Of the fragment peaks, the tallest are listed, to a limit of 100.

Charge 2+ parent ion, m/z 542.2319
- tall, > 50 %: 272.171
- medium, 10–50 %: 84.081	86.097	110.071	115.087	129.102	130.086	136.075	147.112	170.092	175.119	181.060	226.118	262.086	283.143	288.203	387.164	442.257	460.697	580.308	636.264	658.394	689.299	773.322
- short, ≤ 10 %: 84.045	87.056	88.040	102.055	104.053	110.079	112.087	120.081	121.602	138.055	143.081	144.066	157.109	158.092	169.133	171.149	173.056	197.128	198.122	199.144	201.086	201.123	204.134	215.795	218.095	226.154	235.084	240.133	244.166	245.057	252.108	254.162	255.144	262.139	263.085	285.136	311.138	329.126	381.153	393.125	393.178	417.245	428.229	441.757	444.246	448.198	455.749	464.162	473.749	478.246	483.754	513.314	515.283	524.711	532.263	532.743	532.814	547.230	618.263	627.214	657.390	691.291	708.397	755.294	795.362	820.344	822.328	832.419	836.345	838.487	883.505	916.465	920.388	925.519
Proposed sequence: YFHNEMDK (0.99)
Mods: none | Monoisotopic mass: 1082.4491 Da | Share of listed intensity explained: 44% | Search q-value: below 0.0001 | Taxon: Nasonia vitripennis | Measured neutral mass: 1082.449 Da | Order not shown by the fragments: N4-E5
Labelled peaks: imm E-H2O at 84.05, imm K-NH3 at 84.08, imm N at 87.06, imm D at 88.04, imm E at 102.06, imm M at 104.05, imm H at 110.07, imm F at 120.08, y1-H2O at 129.10, y1-NH3 at 130.09, imm Y at 136.08, y1 at 147.11, y2 at 262.14, a2 at 283.14, b2 at 311.14, internal-HNE at 381.15, y6²⁺ at 387.16, y3 at 393.18, b3 at 448.20, y7²⁺ at 460.70, y5 at 636.26, b5 at 691.29, y6 at 773.32, b6 at 822.33, y7 at 920.39
Probably mixed in: NM[+15.9949]MAAC[+57.0215]DPR (2+), giving y1 at 175.12, b2 at 262.09, y2 at 272.17, b3 at 393.13, b4 at 464.16, y4 at 547.23, y5 at 618.26, y6 at 689.30, y7 at 820.34

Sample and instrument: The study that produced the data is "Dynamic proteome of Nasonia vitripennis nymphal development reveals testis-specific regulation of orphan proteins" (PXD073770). The biological source of the sample is Nasonia vitripennis. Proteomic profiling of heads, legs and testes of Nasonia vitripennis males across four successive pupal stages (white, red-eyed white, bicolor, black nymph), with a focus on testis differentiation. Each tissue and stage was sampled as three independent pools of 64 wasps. The sample was digested using trypsin. Spectrometer: Q Exactive HF.